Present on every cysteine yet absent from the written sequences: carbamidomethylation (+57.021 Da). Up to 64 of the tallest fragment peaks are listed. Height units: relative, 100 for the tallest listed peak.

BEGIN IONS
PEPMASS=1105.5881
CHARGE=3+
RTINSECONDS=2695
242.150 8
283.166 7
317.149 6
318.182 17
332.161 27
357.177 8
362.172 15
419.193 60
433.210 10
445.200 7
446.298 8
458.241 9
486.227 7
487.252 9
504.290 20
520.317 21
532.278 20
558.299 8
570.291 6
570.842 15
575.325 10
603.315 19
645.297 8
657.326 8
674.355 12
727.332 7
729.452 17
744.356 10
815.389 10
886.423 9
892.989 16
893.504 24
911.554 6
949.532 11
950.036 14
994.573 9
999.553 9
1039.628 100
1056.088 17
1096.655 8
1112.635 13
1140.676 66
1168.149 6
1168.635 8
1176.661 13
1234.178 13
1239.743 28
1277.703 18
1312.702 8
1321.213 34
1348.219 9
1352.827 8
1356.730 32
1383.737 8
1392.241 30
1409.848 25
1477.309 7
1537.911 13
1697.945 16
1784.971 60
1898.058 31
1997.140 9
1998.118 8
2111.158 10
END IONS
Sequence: DVFGLAASSDQLNVISCQGLVTPGRP(ox)GISLVK
Confidence in the match: 0.70
Observed mass: 3313.742 Da
Interpreted peaks:
- 446.298: y4
- 729.452: y7 +P(ox)GI
- 1039.628: y10 +PGR
- 520.317: y10++
- 1140.676: y11 +T
- 570.842: y11++
- 1239.743: y12 +V
- 1352.827: y13 +L
- 1409.848: y14 +G
- 1537.911: y15 +Q
- 1697.945: y16 +C
- 1784.971: y17 +S
- 892.989: y17++
- 1898.058: y18 +I
- 949.532: y18++
- 1997.140: y19 +V
- 2111.158: y20 +N
- 1056.088: y20++
- 1112.635: y21++ +L
- 1176.661: y22++ +Q
- 1234.178: y23++ +D
- 1321.213: y25++ +SS
- 1356.730: y26++ +A
- 1392.241: y27++ +A
- 1477.309: y29++ +GL
- 362.172: b3 +DVF
- 419.193: b4 +G
- 532.278: b5 +L
- 603.315: b6 +A
- 674.355: b7 +A
- 1168.149: y22-NH3++
- 1312.702: y25-NH3++
- 1348.219: y26-NH3++
- 1383.737: y27-NH3++
- 242.150: int(QL)
- 317.149: int(AASS)
- 318.182: int(FGL)
- 357.177: int(DQL)
- 950.036: y18++ isotope

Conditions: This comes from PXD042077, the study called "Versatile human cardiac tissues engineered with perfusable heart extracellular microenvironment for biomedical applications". The sample originates from Sus scrofa domesticus. Sample details: material: decellularized heart extracellular matrix hydrogel. Enzyme used for proteolysis: trypsin. Recorded with HCD fragmentation (instrument: Q Exactive HF).